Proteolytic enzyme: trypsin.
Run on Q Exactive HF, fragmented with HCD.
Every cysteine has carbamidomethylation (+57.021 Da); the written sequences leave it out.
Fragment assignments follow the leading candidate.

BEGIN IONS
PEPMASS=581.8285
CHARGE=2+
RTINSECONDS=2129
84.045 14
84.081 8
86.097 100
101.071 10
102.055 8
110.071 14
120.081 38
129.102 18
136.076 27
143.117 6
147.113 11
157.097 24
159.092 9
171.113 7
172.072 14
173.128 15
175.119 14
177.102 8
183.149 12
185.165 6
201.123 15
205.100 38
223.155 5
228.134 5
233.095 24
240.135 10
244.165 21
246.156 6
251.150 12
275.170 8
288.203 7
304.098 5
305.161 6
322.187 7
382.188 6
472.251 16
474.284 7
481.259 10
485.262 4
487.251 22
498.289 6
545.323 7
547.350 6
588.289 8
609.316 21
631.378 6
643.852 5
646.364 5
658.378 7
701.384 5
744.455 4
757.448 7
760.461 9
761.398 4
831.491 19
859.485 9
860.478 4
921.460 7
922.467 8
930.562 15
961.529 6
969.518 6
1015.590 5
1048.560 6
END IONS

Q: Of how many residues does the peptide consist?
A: 11 residues long.

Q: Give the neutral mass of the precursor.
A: (m/z − 1.00728) × 2 = 1161.642 Da.

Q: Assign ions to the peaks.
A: 86.097 immonium L/I | 205.100 a2 | 233.095 b2 | 831.491 y8 | 129.102 y1-H2O | 930.562 y9 | 147.113 y1 | 760.461 y7 | 84.081 immonium K-NH3 | 547.350 y5

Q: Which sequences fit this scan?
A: TMVANVSSLLK
Chance of being right: 0.99
Alternatives: none close
Likely interfering peptide: HLMVQPLGYLTPDAGK (3+, m/z 580.64): 251.150 b2 | 275.170 y3 | 382.188 b3 | 481.259 b4 | 487.251 y5 | 609.316 b5 | 701.384 y7